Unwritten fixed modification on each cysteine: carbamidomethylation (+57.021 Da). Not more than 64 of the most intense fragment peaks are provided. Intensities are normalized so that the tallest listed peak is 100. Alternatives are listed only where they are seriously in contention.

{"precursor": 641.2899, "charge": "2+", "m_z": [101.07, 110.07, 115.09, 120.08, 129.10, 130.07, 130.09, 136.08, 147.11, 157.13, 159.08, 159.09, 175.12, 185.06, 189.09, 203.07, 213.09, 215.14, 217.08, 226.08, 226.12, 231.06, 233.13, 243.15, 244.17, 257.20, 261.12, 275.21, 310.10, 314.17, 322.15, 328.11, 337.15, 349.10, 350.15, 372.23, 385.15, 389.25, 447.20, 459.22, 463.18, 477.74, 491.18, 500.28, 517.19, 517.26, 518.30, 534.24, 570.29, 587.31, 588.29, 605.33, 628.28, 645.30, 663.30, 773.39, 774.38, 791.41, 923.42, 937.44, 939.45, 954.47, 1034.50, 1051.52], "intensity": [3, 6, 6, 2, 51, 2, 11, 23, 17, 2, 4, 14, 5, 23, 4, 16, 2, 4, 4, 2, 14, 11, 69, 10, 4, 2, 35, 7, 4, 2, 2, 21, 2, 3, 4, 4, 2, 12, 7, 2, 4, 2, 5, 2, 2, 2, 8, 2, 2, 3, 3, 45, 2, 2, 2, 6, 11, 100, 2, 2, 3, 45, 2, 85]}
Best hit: DDPYWSENKK (99%)
Molecular formula: C57H80N14O20; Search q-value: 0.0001; Protein: SAFB-like transcription modulator (SLTM, Q9NWH9); Protein positions: 737-746; Precursor neutral mass: 1280.565 Da; Residues whose order the peaks leave open: none
Assignments: [(129.10, "y1-H2O+"), (130.09, "y1-NH3+"), (136.08, "imm(Y)"), (147.11, "y1+"), (159.09, "imm(W)"), (189.09, "int. SE-CO"), (203.07, "a2+"), (213.09, "int. DP"), (217.08, "int. SE"), (231.06, "b2+"), (233.13, "int. PY-CO"), (243.15, "int. NK"), (257.20, "y2-H2O+"), (261.12, "int. PY"), (275.21, "y2+"), (310.10, "b3-H2O+"), (322.15, "int. YW-CO"), (328.11, "b3+"), (350.15, "int. YW"), (372.23, "y3-NH3+"), (389.25, "y3+"), (447.20, "int. PYW"), (459.22, "int. SENK"), (463.18, "a4+"), (477.74, "y7++"), (491.18, "b4+"), (500.28, "y4-H2O+"), (517.26, "y8-H2O++"), (518.30, "y4+"), (534.24, "int. PYWS"), (587.31, "y5-H2O+"), (605.33, "y5+"), (773.39, "y6-H2O+"), (774.38, "y6-NH3+"), (791.41, "y6+"), (937.44, "y7-NH3+"), (954.47, "y7+"), (1034.50, "y8-NH3+"), (1051.52, "y8+")]

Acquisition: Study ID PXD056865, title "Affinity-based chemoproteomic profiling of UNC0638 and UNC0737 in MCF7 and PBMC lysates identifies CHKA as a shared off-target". The sample is from Homo sapiens. Sample conditions: strain: MCF7; material: whole cell lysate; extract: affinity pull-down on immobilised UNC0965 (biotinylated UNC0638). Cleavage enzyme: trypsin. Instrument of acquisition: Q Exactive. Where isotope peaks gave a fragment's charge, it was converted to its singly charged m/z.